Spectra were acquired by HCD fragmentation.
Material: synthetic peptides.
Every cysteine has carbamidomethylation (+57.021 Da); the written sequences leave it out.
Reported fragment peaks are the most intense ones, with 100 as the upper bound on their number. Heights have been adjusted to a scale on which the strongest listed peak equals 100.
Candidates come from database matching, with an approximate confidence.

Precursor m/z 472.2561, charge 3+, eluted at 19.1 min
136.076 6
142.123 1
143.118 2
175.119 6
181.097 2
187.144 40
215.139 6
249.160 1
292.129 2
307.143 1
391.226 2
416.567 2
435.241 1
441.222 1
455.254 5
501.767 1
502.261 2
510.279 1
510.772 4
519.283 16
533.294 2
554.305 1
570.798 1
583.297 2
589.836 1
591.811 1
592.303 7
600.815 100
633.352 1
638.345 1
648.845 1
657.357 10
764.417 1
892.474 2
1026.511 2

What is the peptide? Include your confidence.
TLYQQARLHER, probability 0.99

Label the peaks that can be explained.
136.08 imm(Y), 175.12 y1+, 187.14 a2+, 215.14 b2+, 292.13 YQ internal, 391.23 y6++, 441.22 y3+, 455.25 y7++, 510.28 y8-H2O++, 510.77 y8-NH3++, 519.28 y8++, 554.31 y4+, 591.81 y9-H2O++, 592.30 y9-NH3++, 600.82 y9++, 648.85 y10-NH3++, 657.36 y10++, 764.42 y6-NH3+, 892.47 y7-NH3+

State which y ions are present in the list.
y1, y3, y4, y6, y7, y8, y9 and y10.

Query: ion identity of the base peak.
Ion: y9++. m/z: 600.815. Corresponds to the last 9 residues (YQQARLHER), charge 2+.

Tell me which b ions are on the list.
b2.

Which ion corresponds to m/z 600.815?
m/z 600.815 is labelled y9++, which refers to the last 9 residues (YQQARLHER), charge 2+.